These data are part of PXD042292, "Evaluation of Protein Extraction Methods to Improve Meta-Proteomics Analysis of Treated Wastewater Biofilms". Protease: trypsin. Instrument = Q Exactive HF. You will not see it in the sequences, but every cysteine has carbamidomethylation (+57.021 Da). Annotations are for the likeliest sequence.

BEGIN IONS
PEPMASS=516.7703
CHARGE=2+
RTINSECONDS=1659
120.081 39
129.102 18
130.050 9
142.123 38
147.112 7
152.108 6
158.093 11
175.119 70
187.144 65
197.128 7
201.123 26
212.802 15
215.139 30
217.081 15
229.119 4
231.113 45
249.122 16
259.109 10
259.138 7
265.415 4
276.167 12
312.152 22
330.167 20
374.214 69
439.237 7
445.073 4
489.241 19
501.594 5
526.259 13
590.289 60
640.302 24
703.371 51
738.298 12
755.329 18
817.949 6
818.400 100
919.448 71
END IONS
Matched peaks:
y1: 175.119
y3: 374.214
y4: 489.241
y5: 590.289
y6: 703.371
y7: 818.400
y8: 919.448
b2: 215.139
b3: 330.167
y1-NH3: 158.093
b2-H2O: 197.128
b3-H2O: 312.152
a2: 187.144
internal DL-CO: 201.123
internal TD: 217.081
internal DL: 229.119
ID: ITDLTDAQR [99%]
Molecular formula: C42H73N13O17
Precursor mass error: +1.3 ppm
Matched intensity: 67%
Cleavages seen: 7 of 8
Protein's organism: Escherichia coli
Measured neutral mass: 1031.526 Da
Residues whose order the peaks leave open: A7-Q8